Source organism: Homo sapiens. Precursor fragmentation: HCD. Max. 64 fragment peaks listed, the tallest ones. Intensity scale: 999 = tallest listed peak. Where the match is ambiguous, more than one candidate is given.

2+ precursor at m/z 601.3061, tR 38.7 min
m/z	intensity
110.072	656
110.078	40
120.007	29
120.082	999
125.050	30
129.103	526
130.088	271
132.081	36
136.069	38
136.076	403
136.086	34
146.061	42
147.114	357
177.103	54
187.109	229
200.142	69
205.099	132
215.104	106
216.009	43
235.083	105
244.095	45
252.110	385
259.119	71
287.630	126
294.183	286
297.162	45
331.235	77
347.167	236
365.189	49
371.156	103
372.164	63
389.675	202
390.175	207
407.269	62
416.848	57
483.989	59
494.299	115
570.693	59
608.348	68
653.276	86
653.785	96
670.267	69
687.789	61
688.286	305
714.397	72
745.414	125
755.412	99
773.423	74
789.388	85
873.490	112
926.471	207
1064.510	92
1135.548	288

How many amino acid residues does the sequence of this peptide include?
11 residues long.

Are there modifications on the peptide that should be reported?
The answer is no.

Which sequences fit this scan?
FGAGNFNSLFK
Assignment confidence: 99%

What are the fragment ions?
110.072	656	?
110.078	40	?
120.007	29	?
120.082	999	immonium F
125.050	30	?
129.103	526	y1-H2O
130.088	271	y1-NH3
132.081	36	?
136.069	38	?
136.076	403	?
136.086	34	?
146.061	42	?
147.114	357	y1
177.103	54	a2
187.109	229	?
200.142	69	?
205.099	132	b2
215.104	106	?
216.009	43	?
235.083	105	?
244.095	45	?
252.110	385	?
259.119	71	?
287.630	126	?
294.183	286	y2
297.162	45	?
331.235	77	?
347.167	236	?
365.189	49	?
371.156	103	?
372.164	63	?
389.675	202	?
390.175	207	?
407.269	62	y3
416.848	57	?
483.989	59	?
494.299	115	y4
570.693	59	?
608.348	68	y5
653.276	86	?
653.785	96	?
670.267	69	?
687.789	61	?
688.286	305	?
714.397	72	?
745.414	125	?
755.412	99	y6
773.423	74	?
789.388	85	?
873.490	112	?
926.471	207	y8
1064.510	92	?
1135.548	288	?

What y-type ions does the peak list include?
y1, y2, y3, y4, y5, y6 and y8.

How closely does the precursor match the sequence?
From the calculated m/z, 601.3037, an error of +4.1 ppm follows.

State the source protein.
4-hydroxyphenylpyruvate dioxygenase (HPD, P32754), residues 359 to 369.